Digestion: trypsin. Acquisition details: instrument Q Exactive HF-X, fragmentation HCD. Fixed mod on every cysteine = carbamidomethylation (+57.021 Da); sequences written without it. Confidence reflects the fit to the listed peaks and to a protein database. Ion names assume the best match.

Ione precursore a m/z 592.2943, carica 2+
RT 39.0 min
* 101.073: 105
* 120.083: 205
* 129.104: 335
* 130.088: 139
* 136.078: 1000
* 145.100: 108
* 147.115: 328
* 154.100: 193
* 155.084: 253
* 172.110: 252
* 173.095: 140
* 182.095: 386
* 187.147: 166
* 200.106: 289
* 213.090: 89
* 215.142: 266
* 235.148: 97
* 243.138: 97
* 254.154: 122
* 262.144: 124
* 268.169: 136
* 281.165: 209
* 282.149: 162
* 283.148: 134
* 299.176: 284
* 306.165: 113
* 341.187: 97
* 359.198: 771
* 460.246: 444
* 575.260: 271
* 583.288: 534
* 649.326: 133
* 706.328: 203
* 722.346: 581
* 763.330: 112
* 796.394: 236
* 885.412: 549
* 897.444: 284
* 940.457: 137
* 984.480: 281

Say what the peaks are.
101.07: a1, 120.08: F immonium, 129.10: y1-H2O, 130.09: y1-NH3, 136.08: Y immonium, 147.12: y1, 172.11: a2, 182.10: b2-H2O, 200.11: b2, 213.09: PD internal, 262.14: y2, 281.17: b3-H2O, 282.15: b3-NH3, 299.18: b3, 341.19: y3-H2O, 359.20: y3, 460.25: y4, 583.29: precursor-H2O++, 706.33: b6-H2O, 722.35: y6, 885.41: y7, 984.48: y8

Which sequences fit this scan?
QAVYFDTPDK
Chance of being right: 0.99